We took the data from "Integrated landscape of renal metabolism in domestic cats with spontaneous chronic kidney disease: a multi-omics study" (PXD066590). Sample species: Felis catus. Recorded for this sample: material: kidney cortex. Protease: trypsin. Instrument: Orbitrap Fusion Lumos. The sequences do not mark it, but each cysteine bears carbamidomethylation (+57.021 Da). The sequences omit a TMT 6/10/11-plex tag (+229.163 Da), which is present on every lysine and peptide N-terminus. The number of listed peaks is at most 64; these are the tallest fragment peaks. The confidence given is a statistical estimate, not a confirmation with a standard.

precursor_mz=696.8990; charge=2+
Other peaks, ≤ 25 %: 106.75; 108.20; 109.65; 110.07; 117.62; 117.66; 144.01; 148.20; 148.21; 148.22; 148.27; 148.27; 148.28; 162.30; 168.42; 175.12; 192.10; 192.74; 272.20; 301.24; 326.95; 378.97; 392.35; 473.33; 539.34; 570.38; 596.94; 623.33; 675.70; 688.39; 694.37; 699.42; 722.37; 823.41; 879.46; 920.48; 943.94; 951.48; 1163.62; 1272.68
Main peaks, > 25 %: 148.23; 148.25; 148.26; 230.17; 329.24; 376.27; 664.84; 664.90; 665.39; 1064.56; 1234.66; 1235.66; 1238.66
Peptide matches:
* VLQEASCK 99%
PTMs: only the fixed ones
Chemical formula: C54[13C]8H107N13[15N]2O18S
Precursor error: -1.0 ppm
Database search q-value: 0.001
Organism: Felis catus
Order taken from the database: S6-C7
Explained peaks: 230.17 [intact tag]; 301.24 [a1+]; 329.24 [b1+]; 376.27 [y1+]; 570.38 [b3+]; 623.33 [y3+]; 694.37 [y4+]; 699.42 [b4+]; 823.41 [y5+]; 951.48 [y6+]; 1064.56 [y7+]